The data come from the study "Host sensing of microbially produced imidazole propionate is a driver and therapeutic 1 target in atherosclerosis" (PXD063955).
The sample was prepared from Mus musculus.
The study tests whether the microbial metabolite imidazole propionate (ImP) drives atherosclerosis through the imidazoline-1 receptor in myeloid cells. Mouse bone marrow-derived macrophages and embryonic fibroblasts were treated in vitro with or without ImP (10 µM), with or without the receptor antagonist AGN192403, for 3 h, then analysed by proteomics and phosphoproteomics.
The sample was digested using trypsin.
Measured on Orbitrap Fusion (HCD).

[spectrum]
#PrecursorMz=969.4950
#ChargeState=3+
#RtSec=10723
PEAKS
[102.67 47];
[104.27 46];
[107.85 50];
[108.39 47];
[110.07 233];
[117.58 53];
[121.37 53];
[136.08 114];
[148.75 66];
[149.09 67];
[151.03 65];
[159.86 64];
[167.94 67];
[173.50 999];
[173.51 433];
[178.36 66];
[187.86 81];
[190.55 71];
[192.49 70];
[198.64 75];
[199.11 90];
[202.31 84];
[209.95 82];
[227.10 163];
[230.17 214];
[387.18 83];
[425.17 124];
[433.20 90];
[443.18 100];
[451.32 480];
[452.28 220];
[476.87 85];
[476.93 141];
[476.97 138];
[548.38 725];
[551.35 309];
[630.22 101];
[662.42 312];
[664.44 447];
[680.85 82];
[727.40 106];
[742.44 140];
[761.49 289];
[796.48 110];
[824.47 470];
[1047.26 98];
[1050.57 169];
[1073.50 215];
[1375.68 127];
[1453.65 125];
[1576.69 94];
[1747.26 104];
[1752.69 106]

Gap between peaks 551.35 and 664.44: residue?
Difference 113.09, in line with leucine or isoleucine (L/I) (residue mass 113.08).

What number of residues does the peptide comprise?
A total of 19 residues.

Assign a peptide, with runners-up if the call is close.
[+304.2071]-FVLC[+57.0215]PEC[+57.0215]ENPETDLHVNPK[+304.2071]
Estimated probability: 99%
Not ruled out: none

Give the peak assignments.
immonium H = 110.07 | internal PE-CO = 199.11 | internal PE = 227.10 | internal PETD = 443.18 | y1 = 451.32 | b1 = 452.28 | y2 = 548.38 | b2 = 551.35 | internal PEC[+57.0215]EN = 630.22 | y3 = 662.42 | b3 = 664.44 | y10++ = 727.40 | y4 = 761.49 | b4 = 824.47 | b6 = 1050.57 | b15++ = 1073.50

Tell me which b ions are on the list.
b1, b2, b3, b4, b6 and b15.

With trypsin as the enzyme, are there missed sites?
Missed cleavages: none.

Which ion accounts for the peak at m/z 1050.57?
m/z 1050.57, ion b6, the first 6 residues (FVLCPE), charge 1+.